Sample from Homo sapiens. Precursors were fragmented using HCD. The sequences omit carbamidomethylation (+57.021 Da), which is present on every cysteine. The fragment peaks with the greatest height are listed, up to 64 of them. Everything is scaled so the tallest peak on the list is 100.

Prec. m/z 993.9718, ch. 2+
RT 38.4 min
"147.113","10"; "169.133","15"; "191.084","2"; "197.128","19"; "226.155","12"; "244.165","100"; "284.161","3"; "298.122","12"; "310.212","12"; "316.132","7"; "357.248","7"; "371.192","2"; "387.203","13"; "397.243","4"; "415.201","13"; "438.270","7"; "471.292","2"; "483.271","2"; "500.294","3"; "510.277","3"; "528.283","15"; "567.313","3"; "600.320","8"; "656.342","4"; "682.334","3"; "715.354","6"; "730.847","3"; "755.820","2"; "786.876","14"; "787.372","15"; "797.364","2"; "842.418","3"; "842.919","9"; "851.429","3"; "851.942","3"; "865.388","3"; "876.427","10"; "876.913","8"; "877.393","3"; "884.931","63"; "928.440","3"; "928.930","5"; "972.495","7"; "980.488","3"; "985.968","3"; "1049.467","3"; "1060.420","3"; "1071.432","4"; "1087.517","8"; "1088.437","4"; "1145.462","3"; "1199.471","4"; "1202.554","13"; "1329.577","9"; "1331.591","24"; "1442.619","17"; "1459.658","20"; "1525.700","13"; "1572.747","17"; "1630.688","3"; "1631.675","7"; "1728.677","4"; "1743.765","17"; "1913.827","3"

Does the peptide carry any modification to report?
No modification to report.

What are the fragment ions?
y2 244.165; y15^2 884.931; y11 1331.591; y12 1459.658; internal-PV 197.128; y12-NH3 1442.619; y13 1572.747; b15 1743.765; y13^2 M+1 787.372; internal-PV-CO 169.133; b5 528.283; y13^2 786.876; y10 1202.554; a4 387.203; b4 415.201; internal-PVL 310.212; b3-H2O 298.122; y2-H2O 226.155; y15-NH3^2 876.427; y1 147.113; y9 1087.517; y3 357.248; internal-PVLQ 438.270; b3 316.132; y8 972.495; y6 715.354; internal-SPVL 397.243; b6 656.342; internal-PVLQE 567.313; b14 1630.688; b5-H2O 510.277; internal-SPV 284.161; y16^2 928.440; y4 471.292; a2 191.084; internal-LQE 371.192

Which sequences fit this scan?
1. MSPVLQEDDEKDENIPK | near certain, 99%

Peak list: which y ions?
y1, y2, y3, y4, y6, y8, y9, y10, y11, y12, y13, y15 and y16.

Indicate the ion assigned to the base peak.
m/z 244.165 represents y2, namely the last 2 residues (PK), charge 1+.